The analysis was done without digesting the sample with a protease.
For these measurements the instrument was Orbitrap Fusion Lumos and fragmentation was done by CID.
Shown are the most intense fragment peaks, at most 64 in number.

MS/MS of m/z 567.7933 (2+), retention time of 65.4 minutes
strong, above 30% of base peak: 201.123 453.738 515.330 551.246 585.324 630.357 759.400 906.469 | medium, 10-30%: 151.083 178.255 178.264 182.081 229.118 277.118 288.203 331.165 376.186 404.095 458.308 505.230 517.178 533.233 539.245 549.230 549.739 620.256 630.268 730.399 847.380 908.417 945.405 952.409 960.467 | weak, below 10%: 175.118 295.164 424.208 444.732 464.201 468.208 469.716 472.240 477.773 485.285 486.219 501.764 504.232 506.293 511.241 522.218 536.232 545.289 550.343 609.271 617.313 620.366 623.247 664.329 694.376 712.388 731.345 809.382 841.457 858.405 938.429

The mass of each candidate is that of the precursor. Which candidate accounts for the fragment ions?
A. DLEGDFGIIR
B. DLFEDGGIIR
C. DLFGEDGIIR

The answer is DLFEDGGIIR, option B.

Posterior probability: 99%
Ion assignments: 175.118 y_1; 201.123 a_2; 229.118 b_2; 277.118 FE internal; 288.203 y_2; 376.186 b_3; 444.732 y_8-H2O²⁺; 453.738 y_8²⁺; 458.308 y_4; 501.764 y_9-NH3²⁺; 505.230 b_4; 515.330 y_5; 620.256 b_5; 630.357 y_6; 759.400 y_7; 847.380 b_8; 906.469 y_8; 960.467 b_9